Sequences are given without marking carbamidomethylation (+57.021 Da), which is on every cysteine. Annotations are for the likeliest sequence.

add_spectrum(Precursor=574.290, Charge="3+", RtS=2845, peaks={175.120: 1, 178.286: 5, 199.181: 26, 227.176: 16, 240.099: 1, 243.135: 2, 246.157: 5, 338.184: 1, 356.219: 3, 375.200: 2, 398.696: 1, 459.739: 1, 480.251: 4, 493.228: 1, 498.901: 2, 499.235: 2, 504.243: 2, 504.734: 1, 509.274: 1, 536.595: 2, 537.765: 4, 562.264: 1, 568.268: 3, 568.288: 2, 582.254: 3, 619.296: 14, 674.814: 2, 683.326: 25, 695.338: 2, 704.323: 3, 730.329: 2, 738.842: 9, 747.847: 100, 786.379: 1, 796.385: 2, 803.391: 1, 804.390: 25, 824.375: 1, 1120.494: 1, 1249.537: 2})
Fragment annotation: 175.120 is y(1) +R | 246.157 is y(2) +A | 375.200 is y(3) +E | 504.243 is y(4) +E | 704.323 is y(6) +EA | 803.391 is y(7) +V | 480.251 is y(8) 2+ +R | 537.765 is y(9) 2+ +D | 619.296 is y(10) 2+ +Y | 683.326 is y(11) 2+ +Q | 747.847 is y(12) 2+ +E | 498.901 is y(12) 3+ | 804.390 is y(13) 2+ +L | 536.595 is y(13) 3+ | 227.176 is b(2) +LL | 356.219 is b(3) +E | 459.739 is b(7) 2+ | 509.274 is b(8) 2+ +V | 674.814 is y(11)-NH3 2+ | 738.842 is y(12)-H2O 2+ | 199.181 is a(2) | 568.288 is parent-H2O 3+ | 243.135 is internal LE | 499.235 is y(12) 3+ 13C
Peptide matches: {"LLEQYDRVEAEEAR": "99%"}
Modifications: none | Molecular formula: C73H117N21O27 | Share of listed intensity explained: 89% | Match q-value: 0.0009 | From protein: RNA polymerase sigma factor RpoD (rpoD, P00579) | Location: 144-157 | Taxon: Escherichia coli | Neutral mass: 1719.848 Da | Cleavage: one end was not made by the enzyme

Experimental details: The sample was taken from Escherichia coli. Sample conditions: fraction: peptide SEC fraction 10. The digest was prepared with trypsin. Instrument and fragmentation method: Orbitrap Fusion Lumos, HCD.